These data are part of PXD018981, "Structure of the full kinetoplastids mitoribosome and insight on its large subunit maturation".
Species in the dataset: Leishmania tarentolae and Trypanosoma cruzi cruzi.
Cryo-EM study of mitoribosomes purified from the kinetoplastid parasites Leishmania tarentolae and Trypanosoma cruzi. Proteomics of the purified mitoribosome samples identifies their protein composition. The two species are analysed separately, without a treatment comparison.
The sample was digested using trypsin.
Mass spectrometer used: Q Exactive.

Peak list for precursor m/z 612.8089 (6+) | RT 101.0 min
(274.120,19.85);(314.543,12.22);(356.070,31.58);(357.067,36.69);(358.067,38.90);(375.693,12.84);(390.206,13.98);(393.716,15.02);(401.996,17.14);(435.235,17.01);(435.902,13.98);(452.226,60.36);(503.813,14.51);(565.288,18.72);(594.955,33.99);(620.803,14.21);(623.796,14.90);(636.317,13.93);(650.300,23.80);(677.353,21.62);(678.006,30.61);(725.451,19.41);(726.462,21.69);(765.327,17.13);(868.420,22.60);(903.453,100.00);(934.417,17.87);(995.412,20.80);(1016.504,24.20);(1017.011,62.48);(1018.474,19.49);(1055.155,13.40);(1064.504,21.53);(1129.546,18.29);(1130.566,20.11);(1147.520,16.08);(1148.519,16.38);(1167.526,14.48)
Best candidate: AYLQQHPMDTLITQPTVHITHVEDPESGRETK 60%; alternatively anything else 40%
What each peak is:
internal PTVH: 435.235
y8²⁺: 452.226
y11²⁺: 623.796
y6: 677.353
y18³⁺: 678.006
y8: 903.453
y18²⁺: 1016.504
y9: 1018.474
y10: 1147.520
y10 isotope: 1148.519
b10-H2O: 1167.526